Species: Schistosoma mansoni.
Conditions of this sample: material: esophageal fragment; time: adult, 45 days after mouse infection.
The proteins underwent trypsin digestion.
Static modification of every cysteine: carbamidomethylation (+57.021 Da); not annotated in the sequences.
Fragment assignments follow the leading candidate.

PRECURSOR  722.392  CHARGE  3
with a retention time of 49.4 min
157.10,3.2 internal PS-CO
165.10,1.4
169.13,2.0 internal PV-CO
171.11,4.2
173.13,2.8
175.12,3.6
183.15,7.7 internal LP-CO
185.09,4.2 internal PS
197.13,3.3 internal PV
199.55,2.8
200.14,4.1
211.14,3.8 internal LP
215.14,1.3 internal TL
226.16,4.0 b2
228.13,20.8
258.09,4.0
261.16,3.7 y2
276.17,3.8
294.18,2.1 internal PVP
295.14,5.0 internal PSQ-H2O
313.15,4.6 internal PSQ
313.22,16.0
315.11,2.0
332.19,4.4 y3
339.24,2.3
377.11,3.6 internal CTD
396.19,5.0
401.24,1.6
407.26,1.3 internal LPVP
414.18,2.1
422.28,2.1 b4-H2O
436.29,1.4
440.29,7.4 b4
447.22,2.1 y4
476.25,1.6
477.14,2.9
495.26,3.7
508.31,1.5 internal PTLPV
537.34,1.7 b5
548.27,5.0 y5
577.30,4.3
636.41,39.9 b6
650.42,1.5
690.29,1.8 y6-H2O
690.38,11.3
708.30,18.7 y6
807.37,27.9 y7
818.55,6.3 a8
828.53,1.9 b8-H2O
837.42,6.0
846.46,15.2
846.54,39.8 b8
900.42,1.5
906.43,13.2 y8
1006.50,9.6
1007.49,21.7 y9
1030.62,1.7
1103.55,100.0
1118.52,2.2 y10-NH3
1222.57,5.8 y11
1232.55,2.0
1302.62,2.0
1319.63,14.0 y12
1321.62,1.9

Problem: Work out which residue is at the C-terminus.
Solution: Lysine, written K.

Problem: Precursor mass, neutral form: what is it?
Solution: First m/z − 1.00728, then × 3: 2164.154 Da.

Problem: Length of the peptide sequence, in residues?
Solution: 20 amino acid residues.

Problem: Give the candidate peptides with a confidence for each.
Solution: KPTLPVPIPSQTVVCTDANK
Probability: 0.99

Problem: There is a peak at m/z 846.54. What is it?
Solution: m/z 846.54 is assigned as b8, that is, the first 8 residues (KPTLPVPI), charge 1+.